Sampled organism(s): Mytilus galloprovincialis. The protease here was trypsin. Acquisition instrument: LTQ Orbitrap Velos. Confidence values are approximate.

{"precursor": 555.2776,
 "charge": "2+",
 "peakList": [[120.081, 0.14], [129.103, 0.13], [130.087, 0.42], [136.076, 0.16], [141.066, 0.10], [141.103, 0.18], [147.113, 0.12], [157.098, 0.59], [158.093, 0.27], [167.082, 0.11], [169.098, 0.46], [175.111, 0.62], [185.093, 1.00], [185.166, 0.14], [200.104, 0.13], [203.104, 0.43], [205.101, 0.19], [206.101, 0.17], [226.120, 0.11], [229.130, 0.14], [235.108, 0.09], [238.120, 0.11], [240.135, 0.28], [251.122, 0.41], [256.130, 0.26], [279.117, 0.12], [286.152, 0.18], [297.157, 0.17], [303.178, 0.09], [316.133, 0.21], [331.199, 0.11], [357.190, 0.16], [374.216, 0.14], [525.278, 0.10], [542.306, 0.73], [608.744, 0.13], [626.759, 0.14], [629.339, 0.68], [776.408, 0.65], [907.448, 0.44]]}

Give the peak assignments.
y3 at 303.178; y4 at 374.216; y6 at 542.306; y7 at 629.339; y8 at 776.408; y9 at 907.448; b2 at 203.104; y1-NH3 at 158.093; y2-NH3 at 229.130; y3-NH3 at 286.152; y4-NH3 at 357.190; y6-NH3 at 525.278; b2-H2O at 185.093; b3-H2O at 316.133; a2 at 175.111; int(PA-CO) at 141.103; int(PA) at 169.098; int(AAG) at 200.104; int(FS) at 235.108; int(SPA-H2O) at 238.120; int(PAA) at 240.135; int(MF-CO) at 251.122; int(SPA) at 256.130; int(MF) at 279.117; int(PAAG) at 297.157; immonium F at 120.081

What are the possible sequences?
* TTMFSPAAGAR (confident, 99%)

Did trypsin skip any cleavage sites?
None.

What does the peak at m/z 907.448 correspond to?
That's y9 at m/z 907.448, in other words the last 9 residues (MFSPAAGAR), charge 1+.